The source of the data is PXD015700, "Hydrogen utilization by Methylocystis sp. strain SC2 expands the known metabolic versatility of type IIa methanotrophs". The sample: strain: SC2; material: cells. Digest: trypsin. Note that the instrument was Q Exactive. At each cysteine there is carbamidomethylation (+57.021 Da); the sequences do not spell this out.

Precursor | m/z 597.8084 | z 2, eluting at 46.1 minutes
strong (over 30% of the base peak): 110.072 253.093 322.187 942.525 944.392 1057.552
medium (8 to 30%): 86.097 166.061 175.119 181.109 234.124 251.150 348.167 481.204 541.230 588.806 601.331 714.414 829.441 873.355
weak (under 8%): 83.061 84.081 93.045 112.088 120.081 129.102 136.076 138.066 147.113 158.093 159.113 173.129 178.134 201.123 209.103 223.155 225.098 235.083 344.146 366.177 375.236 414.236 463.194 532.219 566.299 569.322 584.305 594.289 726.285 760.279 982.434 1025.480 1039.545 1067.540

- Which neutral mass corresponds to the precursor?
  1193.602 Da = 2 × (m/z − 1.00728).

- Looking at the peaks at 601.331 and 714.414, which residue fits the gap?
  The match is leucine or isoleucine (L/I): gap 113.083, residue mass 113.084.

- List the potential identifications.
  HDLDLPETVR, probability 99%

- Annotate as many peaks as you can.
  L/I immonium (86.097); H immonium (110.072); R-NH3 immonium (112.088); y1-NH3 (158.093); internal TV-CO (173.129); y1 (175.119); internal TV (201.123); a2 (225.098); b2-H2O (235.083); b2 (253.093); internal DLD (344.146); b3-H2O (348.167); b3 (366.177); y3 (375.236); b4-H2O (463.194); b4 (481.204); y5-NH3 (584.305); prec-H2O^2+ (588.806); b5 (594.289); y5 (601.331); y6 (714.414); y7 (829.441); y8 (942.525); y9-H2O (1039.545); y9 (1057.552)

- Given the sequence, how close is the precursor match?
  Against the calculated m/z of 597.8093, the error is -1.5 ppm.

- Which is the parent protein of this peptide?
  Flavoprotein (EHO51_11415, A0A3G8M7X4, Methylocystis rosea), residues 52 to 61.